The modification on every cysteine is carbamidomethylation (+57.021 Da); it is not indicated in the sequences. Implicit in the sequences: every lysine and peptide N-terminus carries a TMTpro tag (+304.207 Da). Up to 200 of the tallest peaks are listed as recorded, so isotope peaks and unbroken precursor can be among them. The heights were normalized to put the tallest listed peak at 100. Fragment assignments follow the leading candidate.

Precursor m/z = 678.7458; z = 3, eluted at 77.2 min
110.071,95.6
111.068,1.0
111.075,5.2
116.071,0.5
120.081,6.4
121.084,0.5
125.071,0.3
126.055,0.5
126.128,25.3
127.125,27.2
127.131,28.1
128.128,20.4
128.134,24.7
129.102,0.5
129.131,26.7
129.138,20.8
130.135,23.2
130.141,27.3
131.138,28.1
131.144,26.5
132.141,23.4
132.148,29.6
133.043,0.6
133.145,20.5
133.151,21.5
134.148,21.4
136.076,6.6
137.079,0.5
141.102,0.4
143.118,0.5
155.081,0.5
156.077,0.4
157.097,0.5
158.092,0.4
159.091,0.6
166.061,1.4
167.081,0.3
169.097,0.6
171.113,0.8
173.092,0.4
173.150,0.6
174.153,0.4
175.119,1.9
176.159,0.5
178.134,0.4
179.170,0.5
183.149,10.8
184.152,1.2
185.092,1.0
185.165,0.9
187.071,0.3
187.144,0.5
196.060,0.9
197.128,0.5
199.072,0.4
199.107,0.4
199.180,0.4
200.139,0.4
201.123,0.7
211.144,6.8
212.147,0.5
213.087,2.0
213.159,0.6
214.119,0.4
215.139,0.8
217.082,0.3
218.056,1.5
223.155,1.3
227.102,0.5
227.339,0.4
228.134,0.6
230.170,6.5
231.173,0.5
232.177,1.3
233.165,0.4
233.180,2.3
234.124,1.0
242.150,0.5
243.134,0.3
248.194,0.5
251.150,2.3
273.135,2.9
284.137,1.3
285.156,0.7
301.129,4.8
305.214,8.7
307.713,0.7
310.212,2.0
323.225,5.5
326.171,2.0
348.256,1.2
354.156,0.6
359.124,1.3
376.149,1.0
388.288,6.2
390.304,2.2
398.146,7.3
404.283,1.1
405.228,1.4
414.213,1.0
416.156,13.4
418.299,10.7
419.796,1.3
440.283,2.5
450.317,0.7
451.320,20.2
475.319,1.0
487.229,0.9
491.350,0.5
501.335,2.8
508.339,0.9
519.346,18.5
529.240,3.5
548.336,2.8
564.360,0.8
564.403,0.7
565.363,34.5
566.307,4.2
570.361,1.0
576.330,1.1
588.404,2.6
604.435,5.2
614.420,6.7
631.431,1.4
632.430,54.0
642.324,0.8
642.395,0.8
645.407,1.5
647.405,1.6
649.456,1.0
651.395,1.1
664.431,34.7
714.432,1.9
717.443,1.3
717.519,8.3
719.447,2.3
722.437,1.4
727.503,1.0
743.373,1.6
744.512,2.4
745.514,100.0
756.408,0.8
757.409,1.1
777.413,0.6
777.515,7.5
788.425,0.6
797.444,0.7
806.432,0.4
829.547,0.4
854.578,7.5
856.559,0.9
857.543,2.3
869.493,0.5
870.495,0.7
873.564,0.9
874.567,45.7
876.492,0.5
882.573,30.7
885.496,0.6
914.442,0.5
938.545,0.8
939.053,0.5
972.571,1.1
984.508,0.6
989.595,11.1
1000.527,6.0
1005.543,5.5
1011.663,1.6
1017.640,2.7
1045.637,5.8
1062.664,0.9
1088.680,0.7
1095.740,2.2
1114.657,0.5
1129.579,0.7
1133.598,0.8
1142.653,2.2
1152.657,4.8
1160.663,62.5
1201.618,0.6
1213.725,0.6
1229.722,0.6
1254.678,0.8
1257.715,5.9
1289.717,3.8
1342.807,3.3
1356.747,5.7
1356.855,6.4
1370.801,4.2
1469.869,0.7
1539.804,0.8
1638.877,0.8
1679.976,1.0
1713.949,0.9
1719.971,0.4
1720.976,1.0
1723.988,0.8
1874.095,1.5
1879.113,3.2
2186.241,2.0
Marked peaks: 451.320: y1 +K; 565.363: y2 +N; 664.431: y3 +V; 777.515: y4 +I; 874.567: y5 +P; 989.595: y6 +D; 1152.657: y7 +Y; 1289.717: y8 +H; 418.299: b1 +L; 519.346: b2 +T; 632.430: b3 +L; 745.514: b4 +L; 882.573: b5 +H; 1045.637: b6 +Y; 1160.663: b7 +D; 1257.715: b8 +P; 1370.801: b9 +I; 1469.869: b10 +V; 548.336: y2-17; 647.405: y3-17; 857.543: y5-17; 972.571: y6-17; 501.335: b2-18; 614.420: b3-18; 727.503: b4-18; 1142.653: b7-18; 390.304: a1; 491.350: a2; 604.435: a3; 717.519: a4; 854.578: a5; 1017.640: a6; 1229.722: a8; 1342.807: a9; 183.149: int. PI-28; 185.092: int. DP-28; 185.165: int. IV-28; 187.144: int. TL-28; 197.128: int. TL-18; 211.144: int. PI; 213.087: int. DP; 213.159: int. IV; 214.119: int. VN; 215.139: int. TL; 223.155: int. LH-28; 251.150: int. LH; 273.135: int. HY-28; 301.129: int. HY; 310.212: int. PIV; 326.171: int. DPI; 376.149: int. YDP; 414.213: int. LHY; 416.156: int. HYD; 529.240: int. LHYD; 110.071: imm. H; 136.076: imm. Y; 305.214: cleaved tag; 126.128: reporter; 127.125: reporter; 127.131: reporter; 128.128: reporter; 128.134: reporter; 129.131: reporter; 129.138: reporter; 130.135: reporter; 130.141: reporter; 131.138: reporter; 131.144: reporter; 132.141: reporter; 132.148: reporter; 133.145: reporter; 133.151: reporter; 134.148: reporter; 111.075: imm. H iso1; 137.079: imm. Y iso1; 184.152: int. PI-28 iso1; 212.147: int. PI iso1
Putative IDs:
- LTLLHYDPIVNK - 99%
Mods: only the fixed ones | Elemental formula: C83[13C]14H158N18[15N]4O24 | Calculated monoisotopic mass: 2033.2170 Da | Precursor mass error: -0.7 ppm | Backbone bonds with an ion: 11 of 11 | Protein match: Large ribosomal subunit protein bL33m (Mrpl33, A6HA41) | Protein's organism: Rattus norvegicus | Precursor neutral mass: 2033.216 Da

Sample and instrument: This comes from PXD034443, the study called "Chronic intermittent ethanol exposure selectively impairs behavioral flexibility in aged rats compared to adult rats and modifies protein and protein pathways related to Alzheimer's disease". The sample was taken from Rattus norvegicus. Sample conditions: material: hippocampus; time: young adult (8 weeks old at start); tmt mix: ethanol gavage and water gavage rats; fraction: 18. Proteolysis was carried out with trypsin. The instrument in this experiment was Q Exactive HF.